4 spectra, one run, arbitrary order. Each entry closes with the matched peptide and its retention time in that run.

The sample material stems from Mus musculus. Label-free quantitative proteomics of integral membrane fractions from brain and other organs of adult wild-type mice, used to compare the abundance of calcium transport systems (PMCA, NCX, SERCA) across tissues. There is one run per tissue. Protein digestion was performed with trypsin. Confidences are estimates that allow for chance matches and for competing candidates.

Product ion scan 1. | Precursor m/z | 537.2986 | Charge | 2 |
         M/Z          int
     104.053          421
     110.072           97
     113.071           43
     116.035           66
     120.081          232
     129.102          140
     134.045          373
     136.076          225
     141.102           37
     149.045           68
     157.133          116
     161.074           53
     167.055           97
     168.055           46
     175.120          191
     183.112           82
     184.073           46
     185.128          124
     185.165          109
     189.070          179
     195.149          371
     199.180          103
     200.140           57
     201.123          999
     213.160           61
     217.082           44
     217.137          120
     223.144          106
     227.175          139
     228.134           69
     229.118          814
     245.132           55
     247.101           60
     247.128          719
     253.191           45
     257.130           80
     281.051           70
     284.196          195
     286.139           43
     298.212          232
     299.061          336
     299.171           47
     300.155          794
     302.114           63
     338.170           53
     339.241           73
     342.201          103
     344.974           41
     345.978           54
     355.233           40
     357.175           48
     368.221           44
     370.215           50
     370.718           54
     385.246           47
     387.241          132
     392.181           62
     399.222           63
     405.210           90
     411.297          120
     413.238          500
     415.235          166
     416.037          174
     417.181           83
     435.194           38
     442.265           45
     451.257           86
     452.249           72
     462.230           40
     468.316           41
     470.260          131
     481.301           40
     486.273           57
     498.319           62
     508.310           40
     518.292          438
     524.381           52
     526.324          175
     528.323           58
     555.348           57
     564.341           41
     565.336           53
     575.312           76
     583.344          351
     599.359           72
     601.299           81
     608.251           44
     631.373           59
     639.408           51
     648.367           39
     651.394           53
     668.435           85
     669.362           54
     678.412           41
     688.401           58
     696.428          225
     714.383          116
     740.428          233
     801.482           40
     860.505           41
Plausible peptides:
* DLAILLGMLD [99%]
Marked peaks: imm M (104.05); y(1)-H2O+ (116.04); y(1)+ (134.05); a(2)+ (201.12); b(2)+ (229.12); y(2)+ (247.13); int. LLG (284.20); int. LAI (298.21); b(3)+ (300.16); a(4)+ (385.25); int. LAIL (411.30); b(4)+ (413.24); int. LLGM (415.24); y(4)-H2O+ (417.18); y(4)+ (435.19); b(5)-H2O+ (508.31); b(5)+ (526.32); b(6)+ (639.41); a(7)+ (668.44); b(7)-H2O+ (678.41); b(7)+ (696.43)
RT: 146.2 min

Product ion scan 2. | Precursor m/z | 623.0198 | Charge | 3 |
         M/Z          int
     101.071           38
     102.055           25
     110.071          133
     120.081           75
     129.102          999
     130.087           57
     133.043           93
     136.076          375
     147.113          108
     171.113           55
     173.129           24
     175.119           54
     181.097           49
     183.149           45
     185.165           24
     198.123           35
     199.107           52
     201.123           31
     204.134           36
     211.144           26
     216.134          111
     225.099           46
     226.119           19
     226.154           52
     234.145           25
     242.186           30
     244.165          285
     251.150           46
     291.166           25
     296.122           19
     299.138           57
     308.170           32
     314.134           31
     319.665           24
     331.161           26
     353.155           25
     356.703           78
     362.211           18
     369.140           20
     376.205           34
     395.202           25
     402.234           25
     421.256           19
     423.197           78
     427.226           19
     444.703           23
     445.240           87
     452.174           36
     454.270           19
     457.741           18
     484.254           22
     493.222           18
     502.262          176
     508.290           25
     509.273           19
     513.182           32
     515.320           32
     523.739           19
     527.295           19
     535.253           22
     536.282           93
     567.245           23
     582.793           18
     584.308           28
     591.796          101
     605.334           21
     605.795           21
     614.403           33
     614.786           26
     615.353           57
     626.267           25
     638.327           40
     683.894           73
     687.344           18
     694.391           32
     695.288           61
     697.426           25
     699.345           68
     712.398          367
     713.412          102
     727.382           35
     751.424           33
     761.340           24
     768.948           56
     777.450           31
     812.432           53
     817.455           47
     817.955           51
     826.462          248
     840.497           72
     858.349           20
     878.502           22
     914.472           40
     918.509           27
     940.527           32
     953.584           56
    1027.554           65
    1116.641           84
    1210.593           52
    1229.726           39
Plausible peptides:
* SKN[+0.9840]GIHLYLKPLGPGSGK [99%]
Marked peaks: imm H (110.07); y(1)-H2O+ (129.10); y(1)-NH3+ (130.09); imm Y (136.08); y(1)+ (147.11); int. GI (171.11); int. PL-CO (183.15); b(2)-H2O+ (198.12); b(2)-NH3+ (199.11); y(2)+ (204.13); int. PL (211.14); b(2)+ (216.13); int. KP (226.15); int. LK (242.19); int. IH (251.15); y(3)+ (291.17); int. GIH (308.17); b(3)-NH3+ (314.13); b(6)++ (319.67); b(3)+ (331.16); y(8)++ (356.70); b(7)++ (376.21); int. GIHL (421.26); int. N[+0.9840]GIH (423.20); y(5)-H2O+ (427.23); y(5)+ (445.24); b(8)++ (457.74); y(6)-H2O+ (484.25); y(6)+ (502.26); int. PLGPGS (509.27); int. IHLY (527.30); b(6)+ (638.33); y(13)++ (683.89); y(8)-H2O+ (694.39); y(8)+ (712.40); y(15)++ (768.95); y(16)-H2O++ (817.46); y(16)-NH3++ (817.96); y(16)++ (826.46); y(9)+ (840.50); b(8)+ (914.47); y(10)+ (953.58); b(9)+ (1027.55); y(11)+ (1116.64); y(12)+ (1229.73)
RT: 77.3 min

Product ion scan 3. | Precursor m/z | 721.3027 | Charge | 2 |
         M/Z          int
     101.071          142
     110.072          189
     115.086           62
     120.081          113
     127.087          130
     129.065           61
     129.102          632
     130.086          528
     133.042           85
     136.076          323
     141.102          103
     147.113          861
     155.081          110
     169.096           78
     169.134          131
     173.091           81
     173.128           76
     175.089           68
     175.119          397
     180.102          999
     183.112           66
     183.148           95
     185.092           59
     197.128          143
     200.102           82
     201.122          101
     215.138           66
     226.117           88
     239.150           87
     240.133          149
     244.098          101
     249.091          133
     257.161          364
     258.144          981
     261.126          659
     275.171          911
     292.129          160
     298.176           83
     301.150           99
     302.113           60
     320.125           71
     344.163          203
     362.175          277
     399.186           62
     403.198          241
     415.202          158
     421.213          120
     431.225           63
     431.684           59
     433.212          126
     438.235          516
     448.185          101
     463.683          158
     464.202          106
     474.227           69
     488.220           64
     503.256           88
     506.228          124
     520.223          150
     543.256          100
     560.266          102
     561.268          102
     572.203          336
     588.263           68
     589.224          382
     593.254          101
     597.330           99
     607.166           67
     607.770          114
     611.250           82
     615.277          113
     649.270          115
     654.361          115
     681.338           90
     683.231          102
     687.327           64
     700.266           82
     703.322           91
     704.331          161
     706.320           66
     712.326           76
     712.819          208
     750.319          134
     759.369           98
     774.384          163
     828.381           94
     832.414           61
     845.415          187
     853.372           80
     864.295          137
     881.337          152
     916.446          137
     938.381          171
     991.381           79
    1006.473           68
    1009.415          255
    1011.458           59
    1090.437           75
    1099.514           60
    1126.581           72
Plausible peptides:
* IM[+15.9949]TAQYEC[+47.9847]YQK [90%]
Marked peaks: imm Q (101.07); y(1)-H2O+ (129.10); y(1)-NH3+ (130.09); imm Y (136.08); y(1)+ (147.11); int. TA-H2O (155.08); int. TA (173.09); b(2)-CH4SO+ (197.13); int. AQ (200.10); int. M[+15.9949]T (249.09); y(2)-H2O+ (257.16); y(2)-NH3+ (258.14); b(2)+ (261.13); y(2)+ (275.17); int. QY (292.13); b(3)-CH4SO+ (298.18); int. TAQ (301.15); int. M[+15.9949]TA (320.13); b(3)-H2O+ (344.16); b(3)+ (362.18); b(4)-H2O+ (415.20); y(3)-NH3+ (421.21); b(4)+ (433.21); y(3)+ (438.24); int. M[+15.9949]TAQ (448.19); b(5)-H2O+ (543.26); b(5)+ (561.27); y(4)-NH3+ (572.20); y(4)+ (589.22); int. YEC[+47.9847]Y (607.17); y(5)-H2O+ (700.27); b(6)-H2O+ (706.32); b(7)+ (853.37); y(6)-NH3+ (864.30); y(6)+ (881.34); y(7)-H2O+ (991.38)
RT: 57.0 min

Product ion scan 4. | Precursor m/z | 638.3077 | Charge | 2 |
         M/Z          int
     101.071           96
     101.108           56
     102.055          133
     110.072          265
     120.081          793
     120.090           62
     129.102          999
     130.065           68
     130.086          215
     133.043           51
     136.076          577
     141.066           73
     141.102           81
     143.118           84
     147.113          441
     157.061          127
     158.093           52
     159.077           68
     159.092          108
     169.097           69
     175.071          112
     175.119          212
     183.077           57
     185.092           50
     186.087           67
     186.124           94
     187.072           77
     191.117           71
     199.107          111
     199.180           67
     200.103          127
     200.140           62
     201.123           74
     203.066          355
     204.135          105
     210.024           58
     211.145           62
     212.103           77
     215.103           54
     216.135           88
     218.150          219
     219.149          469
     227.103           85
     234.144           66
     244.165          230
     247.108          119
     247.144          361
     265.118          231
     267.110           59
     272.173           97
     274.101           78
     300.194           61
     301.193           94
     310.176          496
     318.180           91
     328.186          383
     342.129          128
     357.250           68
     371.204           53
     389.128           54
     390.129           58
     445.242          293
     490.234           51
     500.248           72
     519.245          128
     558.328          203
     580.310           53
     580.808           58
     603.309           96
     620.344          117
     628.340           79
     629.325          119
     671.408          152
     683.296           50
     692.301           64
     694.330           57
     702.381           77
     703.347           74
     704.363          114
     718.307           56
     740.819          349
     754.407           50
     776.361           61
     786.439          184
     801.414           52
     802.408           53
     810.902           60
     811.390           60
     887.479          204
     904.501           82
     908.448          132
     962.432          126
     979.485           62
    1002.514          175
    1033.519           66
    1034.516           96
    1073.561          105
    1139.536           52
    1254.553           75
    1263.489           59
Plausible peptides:
* SDAN[+0.9840]TDLIGGSPK [99%]
Marked peaks: imm K (101.11); y(1)-H2O+ (129.10); y(1)-NH3+ (130.09); y(1)+ (147.11); a(2)+ (175.07); b(2)+ (203.07); y(2)+ (244.17); b(3)+ (274.10); b(4)+ (389.13); y(5)+ (445.24); y(6)+ (558.33); y(7)+ (671.41); y(8)+ (786.44); y(9)+ (887.48); y(10)+ (1002.51); y(11)+ (1073.56)
RT: 68.0 min